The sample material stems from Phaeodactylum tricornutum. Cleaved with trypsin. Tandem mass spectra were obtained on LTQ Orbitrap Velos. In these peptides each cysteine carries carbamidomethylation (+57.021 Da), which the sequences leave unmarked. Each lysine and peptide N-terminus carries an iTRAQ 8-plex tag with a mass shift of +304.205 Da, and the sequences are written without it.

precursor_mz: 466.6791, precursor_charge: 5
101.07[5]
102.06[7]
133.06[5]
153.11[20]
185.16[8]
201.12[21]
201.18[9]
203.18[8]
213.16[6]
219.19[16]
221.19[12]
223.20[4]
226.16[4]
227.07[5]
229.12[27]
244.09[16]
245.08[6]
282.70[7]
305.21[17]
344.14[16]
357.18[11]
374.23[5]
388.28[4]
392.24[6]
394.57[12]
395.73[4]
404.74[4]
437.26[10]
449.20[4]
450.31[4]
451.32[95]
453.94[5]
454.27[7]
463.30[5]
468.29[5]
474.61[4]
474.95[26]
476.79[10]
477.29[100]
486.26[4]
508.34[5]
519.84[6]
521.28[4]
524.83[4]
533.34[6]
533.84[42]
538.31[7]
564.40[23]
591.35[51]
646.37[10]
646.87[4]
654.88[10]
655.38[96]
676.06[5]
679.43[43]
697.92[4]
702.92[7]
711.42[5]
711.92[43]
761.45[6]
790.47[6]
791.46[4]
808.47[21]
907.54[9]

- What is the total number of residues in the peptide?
  It has 12 residues.

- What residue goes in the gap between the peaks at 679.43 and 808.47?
  For a gap of 129.04, the match is glutamate (E), with residue mass 129.04.

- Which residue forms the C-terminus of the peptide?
  Lysine, written K.

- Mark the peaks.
  451.32 y1, 226.16 y1++, 564.40 y2, 282.70 y2++, 679.43 y3, 808.47 y4, 404.74 y4++, 907.54 y5, 454.27 y5++, 392.24 b1, 521.28 b2, 477.29 b3++, 533.84 b4++, 591.35 b5++, 655.38 b6++, 711.92 b7++, 761.45 b8++, 395.73 y4-H2O++, 468.29 b3-H2O++, 524.83 b4-H2O++, 646.37 b6-H2O++, 646.87 b6-NH3++, 702.92 b7-H2O++, 185.16 internal IV-CO, 201.12 internal ID-CO, 213.16 internal IV, 227.07 internal ED-H2O, 229.12 internal ID, 244.09 internal DQ, 245.08 internal ED, 344.14 internal VED, 357.18 internal IDQ, 101.07 imm Q, 102.06 imm E, 305.21 intact tag

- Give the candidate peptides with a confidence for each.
  SEKIDQIVEDLK
ID confidence: 99%
Other candidates: -

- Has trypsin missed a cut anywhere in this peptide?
  1, C-terminal to K3.

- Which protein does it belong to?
  Large ribosomal subunit protein bL12c (rpl12, A0T0C0), residues 2 to 13.